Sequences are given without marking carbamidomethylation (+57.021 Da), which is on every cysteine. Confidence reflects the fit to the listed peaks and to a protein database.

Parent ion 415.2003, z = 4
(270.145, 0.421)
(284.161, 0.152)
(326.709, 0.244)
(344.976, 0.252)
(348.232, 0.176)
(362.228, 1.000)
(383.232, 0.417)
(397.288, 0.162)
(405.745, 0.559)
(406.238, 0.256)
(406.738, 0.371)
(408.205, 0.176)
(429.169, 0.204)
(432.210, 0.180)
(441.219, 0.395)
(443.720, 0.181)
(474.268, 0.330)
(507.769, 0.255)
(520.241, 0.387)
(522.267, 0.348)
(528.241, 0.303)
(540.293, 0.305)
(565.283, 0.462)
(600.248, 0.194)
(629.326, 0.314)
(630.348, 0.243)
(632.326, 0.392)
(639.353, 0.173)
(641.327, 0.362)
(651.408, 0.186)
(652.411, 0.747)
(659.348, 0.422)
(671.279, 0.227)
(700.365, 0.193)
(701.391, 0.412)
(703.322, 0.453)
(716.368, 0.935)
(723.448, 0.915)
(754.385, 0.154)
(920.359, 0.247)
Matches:
1. VSREDDTTDVVHER	strong
Modifications: none | Calculated monoisotopic mass: 1656.7703 Da | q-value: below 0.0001 | Residues the ladder does not order: S2-T8, H12-R14
Assigned peaks: y3 441.219; y13^3 520.241; y4 540.293; y5 639.353; y6 754.385

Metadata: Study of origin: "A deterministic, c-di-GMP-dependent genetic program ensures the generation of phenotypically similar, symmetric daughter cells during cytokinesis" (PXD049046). The analysed material came from Myxococcus xanthus. Sample details: material: cells; treatment: biotin 100 µM and cephalexin 35 µg/ml; time: 4 h; medium: 1% CTT liquid medium; extract: streptavidin enrichment of biotinylated proteins, on-bead tryptic digest. Digestion of the proteins employed trypsin. Peptides were fragmented with HCD and the spectra were recorded on Orbitrap Exploris 480.